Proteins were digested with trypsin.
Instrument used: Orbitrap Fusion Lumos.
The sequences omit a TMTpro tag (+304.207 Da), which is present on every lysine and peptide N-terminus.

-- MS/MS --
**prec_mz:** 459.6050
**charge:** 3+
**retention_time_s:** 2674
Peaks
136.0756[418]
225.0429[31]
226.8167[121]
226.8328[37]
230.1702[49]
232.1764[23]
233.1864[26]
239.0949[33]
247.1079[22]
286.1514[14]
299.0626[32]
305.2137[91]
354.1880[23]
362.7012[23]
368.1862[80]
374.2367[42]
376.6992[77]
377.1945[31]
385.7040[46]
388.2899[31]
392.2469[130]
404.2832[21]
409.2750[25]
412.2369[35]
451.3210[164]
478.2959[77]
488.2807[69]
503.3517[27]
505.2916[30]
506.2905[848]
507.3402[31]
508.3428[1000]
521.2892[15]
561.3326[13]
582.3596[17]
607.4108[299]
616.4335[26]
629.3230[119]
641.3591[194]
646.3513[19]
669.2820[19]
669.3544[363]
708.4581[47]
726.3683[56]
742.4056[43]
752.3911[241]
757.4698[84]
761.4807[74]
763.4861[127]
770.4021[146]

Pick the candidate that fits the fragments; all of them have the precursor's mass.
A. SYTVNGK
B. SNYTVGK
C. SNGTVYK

B; SNYTVGK. Ion types: b and y; matched: 3 for A, 8 for B and 3 for C.

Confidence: almost certain
Peak labels: immonium Y at 136.0756, intact tag at 305.2137, b1+ at 392.2469, y1+ at 451.3210, a2+ at 478.2959, b2-H2O+ at 488.2807, b2+ at 506.2905, y2+ at 508.3428, y3+ at 607.4108, a3+ at 641.3591, b3+ at 669.3544, y4+ at 708.4581, a4+ at 742.4056, b4-H2O+ at 752.3911, b4+ at 770.4021